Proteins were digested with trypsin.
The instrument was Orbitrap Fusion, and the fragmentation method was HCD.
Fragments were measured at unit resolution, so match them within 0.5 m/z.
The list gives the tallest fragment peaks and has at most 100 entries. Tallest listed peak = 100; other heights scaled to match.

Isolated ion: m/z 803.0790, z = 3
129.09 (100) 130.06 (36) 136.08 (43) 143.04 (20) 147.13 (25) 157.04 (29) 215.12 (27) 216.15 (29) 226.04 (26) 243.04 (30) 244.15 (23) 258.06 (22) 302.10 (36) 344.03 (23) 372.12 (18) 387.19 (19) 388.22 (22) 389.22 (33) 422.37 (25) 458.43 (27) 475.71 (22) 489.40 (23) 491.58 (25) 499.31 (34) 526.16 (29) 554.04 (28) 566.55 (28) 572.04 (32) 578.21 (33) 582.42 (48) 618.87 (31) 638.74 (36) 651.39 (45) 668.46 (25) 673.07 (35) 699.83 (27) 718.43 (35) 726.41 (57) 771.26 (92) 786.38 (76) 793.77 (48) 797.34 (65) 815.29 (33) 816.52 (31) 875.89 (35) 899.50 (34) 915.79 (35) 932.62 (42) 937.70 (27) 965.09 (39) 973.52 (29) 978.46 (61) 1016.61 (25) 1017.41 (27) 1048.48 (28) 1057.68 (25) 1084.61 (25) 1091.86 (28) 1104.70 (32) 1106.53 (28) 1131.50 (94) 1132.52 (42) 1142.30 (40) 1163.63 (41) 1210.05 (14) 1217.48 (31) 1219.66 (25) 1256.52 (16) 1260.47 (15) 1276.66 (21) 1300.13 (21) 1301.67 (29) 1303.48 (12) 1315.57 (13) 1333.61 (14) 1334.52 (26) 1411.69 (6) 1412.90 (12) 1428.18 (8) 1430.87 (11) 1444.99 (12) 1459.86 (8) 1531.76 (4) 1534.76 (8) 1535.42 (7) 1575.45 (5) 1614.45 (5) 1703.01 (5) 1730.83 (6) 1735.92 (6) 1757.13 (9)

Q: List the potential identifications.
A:
* TERLEVSYQGLDTENQRLQK	secure, 99%

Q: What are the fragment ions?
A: 129.09: y1-H2O; 136.08: Y immonium; 147.13: y1; 258.06: y2-NH3; 387.19: b3; 388.22: y3; 458.43: y7(2+); 554.04: b9(2+); 566.55: y9(2+); 582.42: b10(2+); 638.74: b11(2+); 651.39: y11(2+); 726.41: y18(3+); 786.38: y6; 815.29: b7; 932.62: b16(2+); 978.46: b8; 1016.61: y8; 1106.53: b9; 1131.50: y9; 1132.52: y9 iso1; 1163.63: b10; 1276.66: b11; 1301.67: y11; 1411.69: y12-H2O; 1735.92: b15